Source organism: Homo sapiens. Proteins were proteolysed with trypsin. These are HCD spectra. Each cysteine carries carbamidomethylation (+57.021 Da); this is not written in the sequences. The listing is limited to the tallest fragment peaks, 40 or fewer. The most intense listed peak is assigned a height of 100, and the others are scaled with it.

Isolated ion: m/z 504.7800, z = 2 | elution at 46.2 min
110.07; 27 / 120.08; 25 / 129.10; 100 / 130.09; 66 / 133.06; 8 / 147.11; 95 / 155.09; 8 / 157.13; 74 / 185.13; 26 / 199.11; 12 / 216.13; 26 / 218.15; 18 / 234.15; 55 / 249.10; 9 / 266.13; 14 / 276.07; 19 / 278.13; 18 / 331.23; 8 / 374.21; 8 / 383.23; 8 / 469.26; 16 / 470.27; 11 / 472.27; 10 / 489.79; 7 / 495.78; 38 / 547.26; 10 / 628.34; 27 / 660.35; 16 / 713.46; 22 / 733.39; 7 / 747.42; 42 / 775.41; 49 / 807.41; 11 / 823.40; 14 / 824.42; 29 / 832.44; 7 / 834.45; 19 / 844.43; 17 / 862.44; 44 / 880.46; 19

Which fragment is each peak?
imm F at 120.08; y1-H2O at 129.10; y1-NH3 at 130.09; y1 at 147.11; a2 at 157.13; b2 at 185.13; y2-H2O at 216.13; y2 at 234.15; y8²⁺ at 469.26; b4 at 470.27; b6 at 628.34; a7 at 747.42; b7 at 775.41; y7-NH3 at 807.41; a8 at 834.45; b8-H2O at 844.43; b8 at 862.44

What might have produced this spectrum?
ALERASFSK
ID confidence: 0.99

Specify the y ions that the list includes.
y1, y2 and y8.

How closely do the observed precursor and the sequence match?
theoretical_mz=504.7773; error=+5.4 ppm.

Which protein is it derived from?
Thiol S-methyltransferase TMT1A (TMT1A, Q9H8H3), residues 211 to 219.